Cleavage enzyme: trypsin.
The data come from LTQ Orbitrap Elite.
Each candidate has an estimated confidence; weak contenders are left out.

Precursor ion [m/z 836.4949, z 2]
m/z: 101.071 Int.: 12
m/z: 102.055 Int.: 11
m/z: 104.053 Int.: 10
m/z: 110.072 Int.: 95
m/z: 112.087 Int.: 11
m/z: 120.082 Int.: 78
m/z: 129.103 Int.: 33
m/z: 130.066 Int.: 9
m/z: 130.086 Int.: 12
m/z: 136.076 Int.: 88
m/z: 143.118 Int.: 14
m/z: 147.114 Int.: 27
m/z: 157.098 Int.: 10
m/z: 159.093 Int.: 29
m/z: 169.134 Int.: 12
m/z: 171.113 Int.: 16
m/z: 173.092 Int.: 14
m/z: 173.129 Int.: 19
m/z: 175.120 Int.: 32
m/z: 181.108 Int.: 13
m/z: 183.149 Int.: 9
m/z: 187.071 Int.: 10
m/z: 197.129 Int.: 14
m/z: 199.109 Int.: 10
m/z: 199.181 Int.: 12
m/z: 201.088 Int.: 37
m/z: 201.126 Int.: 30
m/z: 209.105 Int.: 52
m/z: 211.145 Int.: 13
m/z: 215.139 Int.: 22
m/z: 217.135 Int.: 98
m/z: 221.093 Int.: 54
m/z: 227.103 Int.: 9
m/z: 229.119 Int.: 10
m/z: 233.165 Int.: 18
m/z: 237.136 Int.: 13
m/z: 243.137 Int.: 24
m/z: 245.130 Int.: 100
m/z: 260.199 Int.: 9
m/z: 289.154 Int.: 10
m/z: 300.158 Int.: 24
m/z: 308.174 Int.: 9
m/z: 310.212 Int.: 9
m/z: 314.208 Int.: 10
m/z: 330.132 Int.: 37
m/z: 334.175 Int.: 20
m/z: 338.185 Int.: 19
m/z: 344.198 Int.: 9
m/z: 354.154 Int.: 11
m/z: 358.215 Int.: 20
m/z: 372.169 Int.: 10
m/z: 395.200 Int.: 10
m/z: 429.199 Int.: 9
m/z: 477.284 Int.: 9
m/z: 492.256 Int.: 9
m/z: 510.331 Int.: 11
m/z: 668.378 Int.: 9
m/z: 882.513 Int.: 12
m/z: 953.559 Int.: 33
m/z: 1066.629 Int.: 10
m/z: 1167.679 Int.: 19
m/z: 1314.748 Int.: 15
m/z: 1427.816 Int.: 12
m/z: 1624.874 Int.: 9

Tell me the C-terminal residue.
R = arginine.

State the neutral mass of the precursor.
Computed: 1670.975 Da. Method: (m/z − 1.00728) × 2.

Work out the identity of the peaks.
y1 = 175.120, y6 = 668.378, y8 = 882.513, y9 = 953.559, y9²⁺ = 477.284, y10 = 1066.629, y11 = 1167.679, y12 = 1314.748, y13 = 1427.816, b2 = 245.130, b3 = 358.215, a2 = 217.135, int. TGHV = 395.200, imm H = 110.072, imm R-NH3 = 112.087, imm F = 120.082

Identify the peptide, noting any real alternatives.
1. PFLFTIATLTGHVVR (99%)

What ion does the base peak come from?
It is b2 at m/z 245.130: the first 2 residues (PF), charge 1+.

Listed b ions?
b2 and b3.